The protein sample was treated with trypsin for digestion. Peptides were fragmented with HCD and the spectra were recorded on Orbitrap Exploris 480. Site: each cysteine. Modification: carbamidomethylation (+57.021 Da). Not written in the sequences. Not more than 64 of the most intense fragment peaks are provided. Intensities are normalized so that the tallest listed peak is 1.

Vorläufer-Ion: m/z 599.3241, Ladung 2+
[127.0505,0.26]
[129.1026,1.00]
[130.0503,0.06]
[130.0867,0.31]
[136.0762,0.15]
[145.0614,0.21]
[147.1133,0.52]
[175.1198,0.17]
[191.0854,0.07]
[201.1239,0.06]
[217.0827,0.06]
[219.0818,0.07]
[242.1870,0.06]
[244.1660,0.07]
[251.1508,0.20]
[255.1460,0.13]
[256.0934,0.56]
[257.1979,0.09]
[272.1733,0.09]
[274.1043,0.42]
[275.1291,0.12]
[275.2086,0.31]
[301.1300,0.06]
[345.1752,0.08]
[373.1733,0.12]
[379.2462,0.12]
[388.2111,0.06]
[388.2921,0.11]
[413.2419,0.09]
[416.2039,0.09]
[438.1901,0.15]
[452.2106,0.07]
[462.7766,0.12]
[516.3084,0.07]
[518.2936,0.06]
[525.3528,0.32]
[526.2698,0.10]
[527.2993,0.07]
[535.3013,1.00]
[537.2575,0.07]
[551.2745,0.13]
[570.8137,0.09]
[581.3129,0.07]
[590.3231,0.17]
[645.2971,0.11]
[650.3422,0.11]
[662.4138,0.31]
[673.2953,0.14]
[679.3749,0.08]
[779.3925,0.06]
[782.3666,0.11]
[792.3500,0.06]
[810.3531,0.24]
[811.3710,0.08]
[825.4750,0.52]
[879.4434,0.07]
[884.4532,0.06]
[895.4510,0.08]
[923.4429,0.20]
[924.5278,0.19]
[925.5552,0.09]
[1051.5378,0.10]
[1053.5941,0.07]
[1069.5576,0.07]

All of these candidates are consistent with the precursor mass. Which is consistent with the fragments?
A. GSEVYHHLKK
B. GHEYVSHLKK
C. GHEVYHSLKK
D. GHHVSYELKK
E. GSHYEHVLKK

A fits best. Matched fragment ions of the b and y series: 19 for A, 10 for B, 8 for C, 8 for D and 11 for E.

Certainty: firm, 99%
Peak labels:
- b2-H2O, 127.0505
- y1-H2O, 129.1026
- y1-NH3, 130.0867
- immonium Y, 136.0762
- b2, 145.0614
- y1, 147.1133
- SE internal, 217.0827
- LK internal, 242.1870
- HL internal, 251.1508
- b3-H2O, 256.0934
- y2-H2O, 257.1979
- b3, 274.1043
- y2, 275.2086
- YH internal, 301.1300
- a4, 345.1752
- b4, 373.1733
- HLK internal, 379.2462
- HHL internal, 388.2111
- y3, 388.2921
- y6++, 413.2419
- YHH internal, 438.1901
- y7++, 462.7766
- HHLK internal, 516.3084
- y8-H2O++, 518.2936
- y4, 525.3528
- b9++, 526.2698
- y8++, 527.2993
- VYHH internal, 537.2575
- YHHL internal, 551.2745
- y9++, 570.8137
- precursor-H2O++, 590.3231
- a6, 645.2971
- y5, 662.4138
- b6, 673.2953
- a7, 782.3666
- b7-H2O, 792.3500
- b7, 810.3531
- y6, 825.4750
- a8, 895.4510
- b8, 923.4429
- b9, 1051.5378
- y8, 1053.5941